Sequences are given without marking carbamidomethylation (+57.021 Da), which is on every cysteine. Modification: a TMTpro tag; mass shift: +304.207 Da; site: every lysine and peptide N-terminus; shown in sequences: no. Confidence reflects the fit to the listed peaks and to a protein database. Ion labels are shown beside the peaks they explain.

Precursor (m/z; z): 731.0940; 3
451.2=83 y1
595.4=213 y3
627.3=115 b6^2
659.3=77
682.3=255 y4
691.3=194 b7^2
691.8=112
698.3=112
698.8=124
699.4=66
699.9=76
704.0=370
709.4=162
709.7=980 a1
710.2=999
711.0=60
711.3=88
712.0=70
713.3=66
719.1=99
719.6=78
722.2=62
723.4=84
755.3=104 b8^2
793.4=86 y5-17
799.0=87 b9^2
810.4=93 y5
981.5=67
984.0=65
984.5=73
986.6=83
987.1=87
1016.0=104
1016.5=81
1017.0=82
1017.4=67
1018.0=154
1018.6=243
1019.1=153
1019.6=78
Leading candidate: KAANM[Oxidation]LQQSGSK
Match probability: 90%
Competing matches: nothing close
Modifications: oxidation on M5
Calculated mass: 2190.2612 Da
Precursor mass error: -0.5 ppm
Source protein: ATP-dependent DNA helicase Q1 (RECQL, P46063)
Protein positions: 626-637

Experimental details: The sample was taken from Homo sapiens. Recorded for this sample: strain: Ramos; material: cells; extract: streptavidin enrichment of probe-labelled proteins (protein-directed ABPP); method: TMT multiplex, MS3, Orbitrap; multiplexed conditions: DMSO or competitors FWG-1A, FWG-1B, FWG-2A, FWG-2B (50 µM, 3 h) followed by alkyne probes FWG-3A, FWG-3B, FWG-4A, FWG-4B (10 µM, 1 h); fraction: 10. The protease here was trypsin. Frag. method: CID. Low-resolution MS/MS; allow 0.5 m/z on fragment masses.